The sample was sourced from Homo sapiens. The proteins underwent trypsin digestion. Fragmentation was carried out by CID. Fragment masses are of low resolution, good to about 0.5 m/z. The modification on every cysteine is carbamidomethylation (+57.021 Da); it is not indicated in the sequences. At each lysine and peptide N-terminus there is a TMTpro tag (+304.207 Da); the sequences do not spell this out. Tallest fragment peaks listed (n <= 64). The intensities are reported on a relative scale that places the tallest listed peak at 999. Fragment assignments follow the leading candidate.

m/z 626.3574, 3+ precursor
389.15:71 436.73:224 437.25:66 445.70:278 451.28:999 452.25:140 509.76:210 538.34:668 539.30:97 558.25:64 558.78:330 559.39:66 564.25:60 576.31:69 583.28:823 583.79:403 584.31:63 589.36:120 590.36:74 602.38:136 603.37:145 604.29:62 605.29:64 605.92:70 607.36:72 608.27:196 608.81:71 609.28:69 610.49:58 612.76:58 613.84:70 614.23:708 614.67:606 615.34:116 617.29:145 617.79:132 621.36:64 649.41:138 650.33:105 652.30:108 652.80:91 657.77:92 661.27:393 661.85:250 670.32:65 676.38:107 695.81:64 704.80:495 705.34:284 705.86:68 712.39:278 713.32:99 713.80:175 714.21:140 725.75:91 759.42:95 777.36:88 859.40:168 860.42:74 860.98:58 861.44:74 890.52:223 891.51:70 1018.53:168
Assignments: 436.73 is b6-18^2, 445.70 is b6^2, 451.28 is y1, 452.25 is y1 iso1, 509.76 is b7^2, 538.34 is y2, 539.30 is y2 iso1, 558.25 is b3-18, 576.31 is b3, 583.28 is b8^2, 607.36 is y3-18, 617.79 is b9-18^2, 661.27 is b10-18^2, 670.32 is b10^2, 704.80 is b11-18^2, 712.39 is y4, 713.32 is y4 iso1, 713.80 is b11^2, 759.42 is b5-18, 777.36 is b5, 859.40 is y5, 860.42 is y5 iso1, 890.52 is b6, 891.51 is b6 iso1, 1018.53 is b7
Suggested sequence: SAINSLQFSSSK
Match confidence: 99%
Competing matches: none
Modified residues: only the fixed ones; Theoretical neutral mass: 1876.0551 Da; Precursor mass error: -2.5 ppm; Cleavages seen: 7 of 11; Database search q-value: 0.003; Source protein: Cell cycle checkpoint protein RAD17 (RAD17, O75943); Position in protein: 335-346